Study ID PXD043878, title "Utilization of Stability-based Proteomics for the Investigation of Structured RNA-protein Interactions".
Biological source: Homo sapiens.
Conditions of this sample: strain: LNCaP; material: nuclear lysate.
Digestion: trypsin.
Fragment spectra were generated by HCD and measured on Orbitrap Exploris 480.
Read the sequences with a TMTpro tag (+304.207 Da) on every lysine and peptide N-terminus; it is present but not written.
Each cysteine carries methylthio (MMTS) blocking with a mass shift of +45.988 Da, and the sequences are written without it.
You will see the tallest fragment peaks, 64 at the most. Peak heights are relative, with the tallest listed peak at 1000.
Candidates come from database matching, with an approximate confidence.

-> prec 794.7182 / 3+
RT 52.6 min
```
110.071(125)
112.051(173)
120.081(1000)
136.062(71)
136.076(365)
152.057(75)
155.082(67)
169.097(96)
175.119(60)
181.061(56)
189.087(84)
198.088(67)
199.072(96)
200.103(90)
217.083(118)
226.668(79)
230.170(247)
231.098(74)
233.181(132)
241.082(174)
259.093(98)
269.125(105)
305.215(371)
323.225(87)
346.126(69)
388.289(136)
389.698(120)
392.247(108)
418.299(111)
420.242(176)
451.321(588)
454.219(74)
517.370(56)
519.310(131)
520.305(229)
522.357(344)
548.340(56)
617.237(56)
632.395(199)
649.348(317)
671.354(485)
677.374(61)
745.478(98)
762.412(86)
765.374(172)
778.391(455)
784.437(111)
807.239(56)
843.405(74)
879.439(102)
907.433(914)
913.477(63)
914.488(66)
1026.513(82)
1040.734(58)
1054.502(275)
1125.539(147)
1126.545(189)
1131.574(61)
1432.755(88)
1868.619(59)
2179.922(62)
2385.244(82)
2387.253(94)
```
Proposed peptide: SQEEEFAQSEELCAK
Posterior probability: 99%
Alternatives: -
Chemical formula: C88[13C]14H162N20[15N]4O36S2 | Calculated mass: 2381.1376 Da | Explained intensity: 63% | Bonds covered: 12 of 14 | Protein: Drebrin (DBN1, Q16643) | Residues: 601-615 | Species: Homo sapiens | Cleavage: one end was not made by the enzyme
What each peak is:
| m/z | ion |
|---|---|
| 120.081 | immonium F |
| 189.087 | SE-28 internal |
| 199.072 | SE-18 internal |
| 200.103 | AQ internal |
| 217.083 | SE internal |
| 231.098 | EE-28 internal |
| 241.082 | EE-18 internal |
| 259.093 | EE internal |
| 305.215 | whole tag |
| 346.126 | SEE internal |
| 392.247 | b1 |
| 451.321 | y1 |
| 520.305 | b2 |
| 522.357 | y2 |
| 649.348 | b3 |
| 671.354 | y3 |
| 778.391 | b4 |
| 784.437 | y4 |
| 879.439 | a5 |
| 907.433 | b5 |
| 913.477 | y5 |
| 914.488 | y5 M+1 |
| 1026.513 | a6 |
| 1054.502 | b6 |
| 1125.539 | b7 |
| 1126.545 | b7 M+1 |